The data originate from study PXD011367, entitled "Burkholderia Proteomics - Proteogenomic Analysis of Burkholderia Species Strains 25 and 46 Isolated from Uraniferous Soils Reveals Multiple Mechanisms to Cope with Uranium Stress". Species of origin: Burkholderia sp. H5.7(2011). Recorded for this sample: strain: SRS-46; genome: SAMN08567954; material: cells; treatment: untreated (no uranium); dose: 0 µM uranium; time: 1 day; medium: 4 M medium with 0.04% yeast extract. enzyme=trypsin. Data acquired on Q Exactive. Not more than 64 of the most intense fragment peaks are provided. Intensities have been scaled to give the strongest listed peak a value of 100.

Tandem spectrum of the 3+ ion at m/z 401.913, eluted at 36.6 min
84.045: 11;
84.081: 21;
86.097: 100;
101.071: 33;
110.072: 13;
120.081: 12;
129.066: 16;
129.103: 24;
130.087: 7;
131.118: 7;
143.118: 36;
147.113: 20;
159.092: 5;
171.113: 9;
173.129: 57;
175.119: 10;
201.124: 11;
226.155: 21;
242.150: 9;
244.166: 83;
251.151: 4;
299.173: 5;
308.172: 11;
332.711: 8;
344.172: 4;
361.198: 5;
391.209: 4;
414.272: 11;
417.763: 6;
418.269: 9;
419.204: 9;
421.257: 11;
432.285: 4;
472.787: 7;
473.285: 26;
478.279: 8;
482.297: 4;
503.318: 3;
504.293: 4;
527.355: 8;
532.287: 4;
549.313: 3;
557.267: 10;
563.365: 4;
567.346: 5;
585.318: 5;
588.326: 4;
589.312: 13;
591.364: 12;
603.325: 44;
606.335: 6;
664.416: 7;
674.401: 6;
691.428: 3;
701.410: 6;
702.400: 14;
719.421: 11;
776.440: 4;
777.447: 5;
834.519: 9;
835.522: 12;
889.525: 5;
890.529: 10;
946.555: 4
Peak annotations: 147.113 = y1 +K, 244.166 = y2 +P, 414.272 = y4 +GI, 527.355 = y5 +I, 664.416 = y6 +H, 332.711 = y6^2, 834.519 = y8 +GL, 417.763 = y8^2, 129.066 = b2 +AG, 242.150 = b3 +L, 129.103 = y1-18, 130.087 = y1-17, 226.155 = y2-18, 473.285 = y9-17^2, 101.071 = a2, 143.118 = int GL-28, 171.113 = int GL, 251.151 = int LH, 299.173 = int GLQ, 308.172 = int GLH, 421.257 = int GLHI, 84.045 = immonium Q-17, 84.081 = immonium K-17, 86.097 = immonium L/I, 110.072 = immonium H
Ranked matches:
- AGLQGLHIGIPK (confidence 99%)
Modifications: none | Monoisotopic mass: 1202.7135 Da | Order not shown by the fragments: A1-G2, G5-L6, G9-I10